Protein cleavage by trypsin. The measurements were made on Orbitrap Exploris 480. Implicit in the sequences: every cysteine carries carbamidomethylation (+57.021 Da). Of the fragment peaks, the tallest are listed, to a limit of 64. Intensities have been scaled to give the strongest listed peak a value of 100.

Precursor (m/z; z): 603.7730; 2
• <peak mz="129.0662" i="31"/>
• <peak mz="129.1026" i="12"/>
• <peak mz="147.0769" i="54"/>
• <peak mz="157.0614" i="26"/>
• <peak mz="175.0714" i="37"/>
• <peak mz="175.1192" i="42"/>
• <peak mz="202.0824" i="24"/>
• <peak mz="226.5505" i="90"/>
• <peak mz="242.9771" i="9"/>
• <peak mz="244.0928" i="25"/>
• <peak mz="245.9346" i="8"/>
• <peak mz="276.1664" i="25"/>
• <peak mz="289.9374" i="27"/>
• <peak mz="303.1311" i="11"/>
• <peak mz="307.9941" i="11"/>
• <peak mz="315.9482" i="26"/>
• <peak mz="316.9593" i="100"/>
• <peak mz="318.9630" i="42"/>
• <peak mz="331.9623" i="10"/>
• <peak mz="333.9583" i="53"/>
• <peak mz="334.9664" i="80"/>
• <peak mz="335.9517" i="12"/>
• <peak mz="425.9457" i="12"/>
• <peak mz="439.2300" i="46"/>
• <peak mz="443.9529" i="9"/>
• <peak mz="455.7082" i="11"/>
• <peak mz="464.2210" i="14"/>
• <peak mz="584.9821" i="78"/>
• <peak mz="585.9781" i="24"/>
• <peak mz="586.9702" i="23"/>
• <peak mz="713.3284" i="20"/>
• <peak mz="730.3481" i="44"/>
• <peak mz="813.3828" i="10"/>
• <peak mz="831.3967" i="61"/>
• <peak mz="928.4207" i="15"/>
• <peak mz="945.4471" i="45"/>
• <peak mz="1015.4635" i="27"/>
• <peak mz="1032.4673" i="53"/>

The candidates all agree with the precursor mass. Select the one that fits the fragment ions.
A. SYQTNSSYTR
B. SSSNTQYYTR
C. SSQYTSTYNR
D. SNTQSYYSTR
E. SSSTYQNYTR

Answer: B, SSSNTQYYTR.

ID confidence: 0.99
What each peak is:
  147.0769 a2
  157.0614 b2-H2O
  175.0714 b2
  175.1192 y1
  202.0824 internal SN
  244.0928 b3-H2O
  276.1664 y2
  303.1311 internal SNT
  439.2300 y3
  464.2210 y7-H2O^2+
  713.3284 y5-NH3
  730.3481 y5
  813.3828 y6-H2O
  831.3967 y6
  928.4207 y7-NH3
  945.4471 y7
  1032.4673 y8